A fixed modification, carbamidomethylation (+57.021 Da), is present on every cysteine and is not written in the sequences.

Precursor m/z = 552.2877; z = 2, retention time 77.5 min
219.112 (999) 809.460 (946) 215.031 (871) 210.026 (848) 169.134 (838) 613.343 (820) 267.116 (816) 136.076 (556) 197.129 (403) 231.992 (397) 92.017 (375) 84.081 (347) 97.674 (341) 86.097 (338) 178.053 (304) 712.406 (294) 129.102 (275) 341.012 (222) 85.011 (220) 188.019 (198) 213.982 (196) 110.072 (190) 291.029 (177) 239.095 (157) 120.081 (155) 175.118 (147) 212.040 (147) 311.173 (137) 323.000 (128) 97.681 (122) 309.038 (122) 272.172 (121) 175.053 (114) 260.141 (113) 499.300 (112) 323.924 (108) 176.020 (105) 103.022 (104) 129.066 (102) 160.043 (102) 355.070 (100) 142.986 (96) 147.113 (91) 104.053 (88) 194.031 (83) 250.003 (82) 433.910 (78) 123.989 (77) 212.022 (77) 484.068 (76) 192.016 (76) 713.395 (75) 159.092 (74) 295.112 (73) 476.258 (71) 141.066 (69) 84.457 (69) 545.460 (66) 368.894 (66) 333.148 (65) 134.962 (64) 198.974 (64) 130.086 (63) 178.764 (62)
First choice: YMPVNINPR
Confidence: 99%
Theoretical neutral mass: 1102.5593 Da | Error: +1.4 ppm | Share of listed intensity explained: 30% | Backbone bonds with an ion: 6 of 8 | From protein: Uncharacterized protein (LtaPh_3120600, A0A640KP81) | Residues: 120-128 | Protein's organism: Leishmania tarentolae | Neutral mass: 1102.561 Da | Order taken from the database: Y1-M2, I6-N7
Assigned peaks: 86.10 [imm. L/I], 104.05 [imm. M], 136.08 [imm. Y], 175.12 [y1], 267.12 [a2], 272.17 [y2], 295.11 [b2], 311.17 [int. PVN], 499.30 [y4], 613.34 [y5], 712.41 [y6], 809.46 [y7]

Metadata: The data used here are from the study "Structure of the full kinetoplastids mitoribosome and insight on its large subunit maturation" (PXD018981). The study covers Leishmania tarentolae and Trypanosoma cruzi cruzi. Proteins were subjected to digestion with trypsin. Setup: Q Exactive, HCD.